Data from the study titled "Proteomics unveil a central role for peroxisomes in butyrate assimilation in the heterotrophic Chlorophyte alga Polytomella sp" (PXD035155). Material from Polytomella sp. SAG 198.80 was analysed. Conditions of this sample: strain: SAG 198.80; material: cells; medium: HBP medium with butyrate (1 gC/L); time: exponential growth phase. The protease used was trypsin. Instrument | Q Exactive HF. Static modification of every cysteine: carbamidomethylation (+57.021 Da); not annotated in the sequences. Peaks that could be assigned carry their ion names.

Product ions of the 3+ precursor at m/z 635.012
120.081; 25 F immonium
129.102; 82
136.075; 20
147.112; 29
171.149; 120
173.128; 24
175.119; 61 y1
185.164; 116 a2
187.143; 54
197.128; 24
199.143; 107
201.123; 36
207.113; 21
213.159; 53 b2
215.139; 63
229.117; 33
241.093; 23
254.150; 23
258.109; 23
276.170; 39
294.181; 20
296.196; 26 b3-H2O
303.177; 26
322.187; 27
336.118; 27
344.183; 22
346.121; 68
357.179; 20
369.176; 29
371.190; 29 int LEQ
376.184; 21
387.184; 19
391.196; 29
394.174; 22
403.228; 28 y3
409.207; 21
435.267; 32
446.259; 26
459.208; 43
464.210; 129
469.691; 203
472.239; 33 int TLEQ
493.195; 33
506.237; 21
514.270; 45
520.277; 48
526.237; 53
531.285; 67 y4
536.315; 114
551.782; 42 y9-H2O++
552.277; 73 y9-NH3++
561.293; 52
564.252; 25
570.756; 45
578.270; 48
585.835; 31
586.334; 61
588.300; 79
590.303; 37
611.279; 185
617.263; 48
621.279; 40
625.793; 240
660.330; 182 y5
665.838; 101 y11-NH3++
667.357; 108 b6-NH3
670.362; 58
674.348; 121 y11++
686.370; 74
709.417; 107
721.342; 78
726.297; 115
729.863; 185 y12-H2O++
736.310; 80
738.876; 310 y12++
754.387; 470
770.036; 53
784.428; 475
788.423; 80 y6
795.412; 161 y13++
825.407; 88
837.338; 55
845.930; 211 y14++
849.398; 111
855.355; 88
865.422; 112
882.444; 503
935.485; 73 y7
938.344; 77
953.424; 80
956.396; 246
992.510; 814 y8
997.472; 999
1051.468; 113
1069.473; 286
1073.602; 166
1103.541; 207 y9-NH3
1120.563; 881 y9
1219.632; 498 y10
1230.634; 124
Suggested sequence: VLTLEQVQGFKEQLDR (prob. 99%)
Mods: none; Formula: C84H139N23O27; Theoretical neutral mass: 1902.0211 Da; Explained intensity: 38%; Cleavages seen: 13 of 15; Source protein: PCI domain-containing protein (PPAR00522_LOCUS22308, A0A7S0YXQ5); Location: 354-369; Neutral mass: 1902.014 Da